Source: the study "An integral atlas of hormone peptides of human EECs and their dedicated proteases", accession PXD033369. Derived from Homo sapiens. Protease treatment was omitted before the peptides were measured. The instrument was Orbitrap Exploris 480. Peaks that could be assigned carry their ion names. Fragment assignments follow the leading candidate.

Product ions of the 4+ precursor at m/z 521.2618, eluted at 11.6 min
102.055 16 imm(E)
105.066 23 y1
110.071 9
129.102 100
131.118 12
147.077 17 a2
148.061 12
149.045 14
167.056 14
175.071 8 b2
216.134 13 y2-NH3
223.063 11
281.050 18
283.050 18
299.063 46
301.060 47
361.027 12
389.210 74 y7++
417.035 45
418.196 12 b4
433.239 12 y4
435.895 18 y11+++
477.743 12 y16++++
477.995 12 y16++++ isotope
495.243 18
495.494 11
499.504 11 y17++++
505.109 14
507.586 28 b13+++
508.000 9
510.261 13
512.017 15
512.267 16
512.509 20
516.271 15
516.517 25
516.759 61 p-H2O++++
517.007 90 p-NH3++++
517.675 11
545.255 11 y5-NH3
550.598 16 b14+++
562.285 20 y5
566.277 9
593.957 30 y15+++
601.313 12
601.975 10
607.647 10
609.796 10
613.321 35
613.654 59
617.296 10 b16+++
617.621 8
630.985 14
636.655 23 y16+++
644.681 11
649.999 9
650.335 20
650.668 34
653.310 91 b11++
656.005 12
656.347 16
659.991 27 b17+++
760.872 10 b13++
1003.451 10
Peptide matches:
- SSKDVMEKREDSKEAEKS-[Amidated] (99%)
Modifications: amidation on the C-terminus
Calculated monoisotopic mass: 2081.0059 Da
Share of listed intensity explained: 44%
Backbone bonds with an ion: 10 of 17
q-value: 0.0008
Protein: Chromogranin-A (CHGA, P10645)
Order not fixed by the main ion series: V5-E7, K8-D11, S12-K13, A15-E16